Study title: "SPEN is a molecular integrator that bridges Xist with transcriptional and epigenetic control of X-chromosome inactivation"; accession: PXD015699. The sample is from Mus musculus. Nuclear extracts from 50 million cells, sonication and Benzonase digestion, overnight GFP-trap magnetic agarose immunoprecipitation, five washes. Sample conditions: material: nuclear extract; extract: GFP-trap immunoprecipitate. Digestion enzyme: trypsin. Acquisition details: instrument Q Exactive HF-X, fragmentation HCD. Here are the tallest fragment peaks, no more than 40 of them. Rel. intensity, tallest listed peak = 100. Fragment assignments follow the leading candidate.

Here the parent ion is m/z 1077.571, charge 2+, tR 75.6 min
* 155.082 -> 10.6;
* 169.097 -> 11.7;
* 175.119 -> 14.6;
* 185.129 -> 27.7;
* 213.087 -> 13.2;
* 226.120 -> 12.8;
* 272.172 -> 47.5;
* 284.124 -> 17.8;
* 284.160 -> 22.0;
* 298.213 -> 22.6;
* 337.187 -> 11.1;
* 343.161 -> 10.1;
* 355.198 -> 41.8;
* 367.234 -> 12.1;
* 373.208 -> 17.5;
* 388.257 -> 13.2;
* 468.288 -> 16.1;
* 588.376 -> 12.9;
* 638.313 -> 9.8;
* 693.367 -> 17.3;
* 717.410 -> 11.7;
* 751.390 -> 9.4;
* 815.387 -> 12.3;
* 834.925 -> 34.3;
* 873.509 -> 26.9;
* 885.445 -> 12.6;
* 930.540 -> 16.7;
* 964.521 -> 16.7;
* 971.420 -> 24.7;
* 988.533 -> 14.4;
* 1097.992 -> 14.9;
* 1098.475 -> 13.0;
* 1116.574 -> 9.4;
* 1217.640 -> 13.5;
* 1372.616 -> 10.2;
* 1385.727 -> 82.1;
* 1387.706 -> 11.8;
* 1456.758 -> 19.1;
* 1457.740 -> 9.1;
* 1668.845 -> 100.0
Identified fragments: 388.257 y3 +LQK | 588.376 y5 +SL | 717.410 y6 +E | 873.509 y8 +GV | 988.533 y9 +D | 1217.640 y11 +TQ | 1385.727 y13 +PA | 693.367 y13^2 | 1456.758 y14 +A | 1668.845 y16 +PD | 834.925 y16^2 | 885.445 y17^2 +T | 185.129 b2 +LA | 298.213 b3 +I | 367.234 b4-H2O | 468.288 b5-H2O | 751.390 b8-H2O | 169.097 AP internal | 213.087 PD internal | 284.124 PDA internal | 373.208 AIST internal
Candidate: LAISTPDAPATQDGVESLLQK
Estimated probability: 99%
Alternative assignments: none
Formula: C93H156N24O34 | Monoisotopic mass: 2153.1216 Da | Share of listed intensity explained: 61% | Backbone bonds with an ion: 12 of 20 | Protein: N(6)-adenosine-methyltransferase catalytic subunit METTL3 (Mettl3, Q8C3P7) | Position in protein: 102-122 | Organism: Mus musculus | Measured neutral mass: 2153.127 Da | Order not shown by the fragments: L1-A2, P6-D7, P9-A10, T11-Q12, G14-V15, S17-L18, L19-K21